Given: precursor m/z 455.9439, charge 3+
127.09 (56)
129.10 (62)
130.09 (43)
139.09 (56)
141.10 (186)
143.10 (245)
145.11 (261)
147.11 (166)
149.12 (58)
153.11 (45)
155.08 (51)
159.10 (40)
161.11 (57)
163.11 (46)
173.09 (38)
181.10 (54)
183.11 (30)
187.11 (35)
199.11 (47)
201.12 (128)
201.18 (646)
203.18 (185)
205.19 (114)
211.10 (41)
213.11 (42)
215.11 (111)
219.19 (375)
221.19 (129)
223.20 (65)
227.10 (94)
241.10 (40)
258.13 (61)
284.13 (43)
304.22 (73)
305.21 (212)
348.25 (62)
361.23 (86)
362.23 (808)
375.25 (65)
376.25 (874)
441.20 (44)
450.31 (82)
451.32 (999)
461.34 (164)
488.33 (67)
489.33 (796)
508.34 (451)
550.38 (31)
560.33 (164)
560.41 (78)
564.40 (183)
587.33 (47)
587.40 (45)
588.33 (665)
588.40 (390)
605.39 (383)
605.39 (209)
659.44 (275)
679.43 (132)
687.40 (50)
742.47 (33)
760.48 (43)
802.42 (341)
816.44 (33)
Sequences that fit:
  (itraq8)-APDVDIK(itraq8), 25%
  (itraq8)-GPEVDIK(itraq8), 25%
  (itraq8)-GPEVDLK(itraq8), 25%
  something unlisted, 25%
Neutral mass: 1364.810 Da
Matched peaks (top candidate):
451.32: y1
376.25: b1
588.33: b3
802.42: b5
305.21: cleaved tag
564.40: y2
560.33: a3
679.43: y3
348.25: a1
687.40: b4
760.48: y4-H2O

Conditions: The sample was sourced from Homo sapiens. Sample details: strain: Calu-3; material: cells. Enzyme: trypsin. Instrument = TripleTOF 5600.